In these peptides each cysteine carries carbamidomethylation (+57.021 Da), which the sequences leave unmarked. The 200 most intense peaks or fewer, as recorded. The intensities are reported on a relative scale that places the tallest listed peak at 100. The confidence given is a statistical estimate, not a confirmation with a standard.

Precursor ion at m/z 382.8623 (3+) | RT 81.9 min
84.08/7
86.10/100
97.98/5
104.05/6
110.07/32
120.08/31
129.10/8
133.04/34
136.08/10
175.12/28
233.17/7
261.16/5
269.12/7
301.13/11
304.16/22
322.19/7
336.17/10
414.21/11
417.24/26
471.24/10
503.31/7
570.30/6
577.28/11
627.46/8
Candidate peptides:
  YHLGVCIER (confidence 99%)
Modifications: only the fixed ones
Precursor error: -0.1 ppm
Explained intensity: 74%
Cleavages seen: 7 of 8
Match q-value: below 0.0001
Taxon: Caenorhabditis elegans
Precursor neutral mass: 1145.565 Da
Order not shown by the fragments: Y1-H2
Labelled peaks: 86.10 = imm L/I, 110.07 = imm H, 133.04 = imm C(cam), 136.08 = imm Y, 175.12 = y1, 301.13 = b2, 304.16 = y2, 414.21 = b3, 417.24 = y3, 471.24 = b4, 570.30 = b5, 577.28 = y4

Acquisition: The sample was prepared from Caenorhabditis elegans. The digestion used trypsin. Precursors were fragmented using HCD; instrument: Q Exactive HF.